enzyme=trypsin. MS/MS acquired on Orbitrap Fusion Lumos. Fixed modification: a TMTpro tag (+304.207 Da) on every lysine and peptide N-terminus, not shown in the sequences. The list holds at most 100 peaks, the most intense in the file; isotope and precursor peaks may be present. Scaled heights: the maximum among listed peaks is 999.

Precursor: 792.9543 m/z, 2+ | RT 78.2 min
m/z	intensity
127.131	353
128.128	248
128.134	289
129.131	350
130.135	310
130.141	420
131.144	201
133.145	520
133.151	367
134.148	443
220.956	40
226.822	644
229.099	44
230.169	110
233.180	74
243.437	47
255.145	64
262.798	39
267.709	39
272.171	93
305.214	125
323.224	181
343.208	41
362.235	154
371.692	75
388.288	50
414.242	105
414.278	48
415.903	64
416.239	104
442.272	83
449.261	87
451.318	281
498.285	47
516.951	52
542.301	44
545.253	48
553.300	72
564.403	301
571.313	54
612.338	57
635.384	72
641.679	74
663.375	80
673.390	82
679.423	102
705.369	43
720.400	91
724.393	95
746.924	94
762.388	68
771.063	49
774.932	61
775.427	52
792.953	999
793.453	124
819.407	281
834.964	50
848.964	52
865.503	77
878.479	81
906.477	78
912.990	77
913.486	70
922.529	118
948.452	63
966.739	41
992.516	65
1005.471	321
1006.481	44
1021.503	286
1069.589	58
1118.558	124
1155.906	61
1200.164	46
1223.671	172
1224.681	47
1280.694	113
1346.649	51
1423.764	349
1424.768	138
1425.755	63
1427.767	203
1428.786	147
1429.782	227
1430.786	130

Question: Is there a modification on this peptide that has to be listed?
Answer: Modifications to report: none.

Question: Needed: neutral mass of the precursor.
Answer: Taking the proton mass 1.00728 off the m/z and then multiplying by 2 gives 1583.894 Da.

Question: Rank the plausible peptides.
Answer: {"GPGFGWDLK": "99%"}

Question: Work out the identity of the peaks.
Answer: 451.318 -> y1; 564.403 -> y2; 679.423 -> y3; 865.503 -> y4; 922.529 -> y5; 1069.589 -> y6; 1223.671 -> y8; 612.338 -> y8^2; 362.235 -> b1; 663.375 -> b4; 720.400 -> b5; 906.477 -> b6; 1021.503 -> b7; 635.384 -> a4; 878.479 -> a6; 792.953 -> precursor^2; 545.253 -> PGFGW internal; 305.214 -> cleaved tag; 127.131 -> reporter ion; 128.128 -> reporter ion; 128.134 -> reporter ion; 129.131 -> reporter ion; 130.135 -> reporter ion; 130.141 -> reporter ion; 131.144 -> reporter ion; 133.145 -> reporter ion; 133.151 -> reporter ion; 134.148 -> reporter ion; 793.453 -> precursor^2 13C; 1224.681 -> y8 13C

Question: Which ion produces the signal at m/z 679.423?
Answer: The peak at m/z 679.423 belongs to y3, i.e. the last 3 residues (DLK), charge 1+.

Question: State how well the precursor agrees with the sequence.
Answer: We calculate m/z 792.9551, so the error is -1.0 ppm.

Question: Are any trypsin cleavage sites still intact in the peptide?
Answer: None were missed.